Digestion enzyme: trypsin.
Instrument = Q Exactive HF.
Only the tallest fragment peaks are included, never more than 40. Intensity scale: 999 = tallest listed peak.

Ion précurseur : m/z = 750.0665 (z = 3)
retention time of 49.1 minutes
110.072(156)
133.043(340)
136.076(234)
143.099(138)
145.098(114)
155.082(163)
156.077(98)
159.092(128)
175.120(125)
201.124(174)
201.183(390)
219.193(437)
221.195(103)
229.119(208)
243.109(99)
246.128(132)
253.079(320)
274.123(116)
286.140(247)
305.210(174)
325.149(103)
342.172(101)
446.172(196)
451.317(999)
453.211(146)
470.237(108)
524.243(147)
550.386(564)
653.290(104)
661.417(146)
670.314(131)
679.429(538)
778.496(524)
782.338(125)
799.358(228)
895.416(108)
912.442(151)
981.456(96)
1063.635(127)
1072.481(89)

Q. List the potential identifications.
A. QNVQAEELC(cam)IGDIVEVK(itraq8)
Assignment confidence: almost certain

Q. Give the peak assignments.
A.
y1 451.317
y2 550.386
y3 679.429
y4 778.496
y7 1063.635
b2 243.109
b3 342.172
b4 470.237
b6 670.314
b7 799.358
b8 912.442
b9 1072.481
y3-H2O 661.417
b3-NH3 325.149
b4-NH3 453.211
b5-NH3 524.243
b6-NH3 653.290
b7-NH3 782.338
b8-NH3 895.416
int. DI-CO 201.124
int. DI 229.119
int. LC(cam)-CO 246.128
int. LC(cam) 274.123
int. IGD 286.140
int. C(cam)IGD 446.172
imm(C(cam)) 133.043

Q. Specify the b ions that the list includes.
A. b2, b3, b4, b6, b7, b8 and b9.

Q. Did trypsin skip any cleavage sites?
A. No, none.

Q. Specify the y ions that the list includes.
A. y1, y2, y3, y4 and y7.

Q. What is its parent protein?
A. Na(+)/K(+)-exchanging ATPase (C7M84_013239, A0A423SWH3), residues 368 to 384 (shared; other genes: 3).